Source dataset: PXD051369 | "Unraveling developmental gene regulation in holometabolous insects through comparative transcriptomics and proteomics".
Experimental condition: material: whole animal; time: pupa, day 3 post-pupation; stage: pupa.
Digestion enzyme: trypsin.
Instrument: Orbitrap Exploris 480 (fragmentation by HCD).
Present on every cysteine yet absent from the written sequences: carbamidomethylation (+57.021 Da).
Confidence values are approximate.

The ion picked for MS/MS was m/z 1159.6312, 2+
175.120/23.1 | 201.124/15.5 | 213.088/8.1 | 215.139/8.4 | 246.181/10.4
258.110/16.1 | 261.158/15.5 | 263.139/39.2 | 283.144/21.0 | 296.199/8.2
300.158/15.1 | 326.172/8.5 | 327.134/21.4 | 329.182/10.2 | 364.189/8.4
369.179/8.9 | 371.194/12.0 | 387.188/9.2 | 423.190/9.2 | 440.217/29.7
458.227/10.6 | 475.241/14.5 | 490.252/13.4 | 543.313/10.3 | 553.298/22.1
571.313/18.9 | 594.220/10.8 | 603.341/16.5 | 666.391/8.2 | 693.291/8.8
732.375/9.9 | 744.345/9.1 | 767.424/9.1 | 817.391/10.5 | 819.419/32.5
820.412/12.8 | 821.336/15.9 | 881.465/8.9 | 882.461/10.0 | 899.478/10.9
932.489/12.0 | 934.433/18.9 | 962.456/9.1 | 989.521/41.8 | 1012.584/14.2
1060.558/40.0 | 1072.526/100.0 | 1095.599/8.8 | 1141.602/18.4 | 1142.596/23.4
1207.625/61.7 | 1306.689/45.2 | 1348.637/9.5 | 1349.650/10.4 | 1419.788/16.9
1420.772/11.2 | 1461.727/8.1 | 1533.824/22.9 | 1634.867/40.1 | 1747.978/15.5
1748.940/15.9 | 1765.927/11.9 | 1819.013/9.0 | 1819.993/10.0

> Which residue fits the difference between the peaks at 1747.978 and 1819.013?
The gap amounts to 71.035; the matching residue is alanine (A) at residue mass 71.037.

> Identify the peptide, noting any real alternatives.
- LSLGEALTNLVFAGISELEDVK: very high, 99%

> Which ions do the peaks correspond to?
246.181,y2
490.252,y4
603.341,y5
732.375,y6
819.419,y7
932.489,y8
989.521,y9
1060.558,y10
1207.625,y11
1306.689,y12
1419.788,y13
1533.824,y14
767.424,y14 2+
1634.867,y15
1747.978,y16
1819.013,y17
201.124,b2
571.313,b6
899.478,b9
1012.584,b10
296.199,b3-H2O
553.298,b6-H2O
666.391,b7-H2O
881.465,b9-H2O
882.461,b9-NH3
543.313,a6
215.139,internal LT
258.110,internal GEA
300.158,internal LGE
329.182,internal LTN
371.194,internal LGEA
387.188,internal SLGE